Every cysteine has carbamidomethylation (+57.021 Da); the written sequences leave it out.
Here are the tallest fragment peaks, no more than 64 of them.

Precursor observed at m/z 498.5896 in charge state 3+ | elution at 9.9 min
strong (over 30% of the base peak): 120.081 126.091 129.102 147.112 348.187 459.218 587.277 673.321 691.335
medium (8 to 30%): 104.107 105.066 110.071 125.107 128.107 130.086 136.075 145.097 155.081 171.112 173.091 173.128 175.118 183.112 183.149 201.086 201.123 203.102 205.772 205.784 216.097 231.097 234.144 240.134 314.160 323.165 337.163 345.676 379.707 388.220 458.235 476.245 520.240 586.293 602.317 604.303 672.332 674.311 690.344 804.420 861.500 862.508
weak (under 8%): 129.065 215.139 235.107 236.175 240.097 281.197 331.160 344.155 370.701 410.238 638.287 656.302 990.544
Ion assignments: 147.112: y1; 234.144: y2; 348.187: y3; 476.245: y4; 604.303: y5; 691.335: y6; 804.420: y7; 171.112: b1; 690.344: b5; 345.676: b5 2+; 129.102: y1-H2O; 130.086: y1-NH3; 331.160: y3-NH3; 458.235: y4-H2O; 459.218: y4-NH3; 586.293: y5-H2O; 587.277: y5-NH3; 674.311: y6-NH3; 281.197: b2-H2O; 410.238: b3-H2O; 672.332: b5-H2O; 673.321: b5-NH3; 337.163: b5-NH3 2+; 173.128: int. IS-CO; 183.112: int. IS-H2O; 201.123: int. IS; 216.097: int. SQ; 344.155: int. SQQ; 520.240: int. KEFD; 120.081: imm. F
Possible peptides: {"[Acetyl]-KKEFDISQQNSK": "85%"}
Mods: acetylation on the N-terminus; Elemental formula: C64H104N18O23; Monoisotopic mass: 1492.7522 Da; Mass error: -3.5 ppm; Share of listed intensity explained: 63%; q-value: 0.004; Protein: Myosin-6 (Myh6, Q02566); Location: 1084-1095; Neutral mass: 1492.747 Da; Residues whose order the peaks leave open: K2-D5

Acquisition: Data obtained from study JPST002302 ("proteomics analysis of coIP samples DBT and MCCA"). The sample was sourced from Mus musculus. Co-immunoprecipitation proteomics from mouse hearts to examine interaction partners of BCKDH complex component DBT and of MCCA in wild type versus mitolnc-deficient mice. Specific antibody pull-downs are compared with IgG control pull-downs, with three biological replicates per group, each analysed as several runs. Sample details: genotype: wild type; treatment: anti-MCCA antibody pull-down. Proteolytic enzyme: trypsin. The fragmentation method was HCD, and the measurements were made on Q Exactive.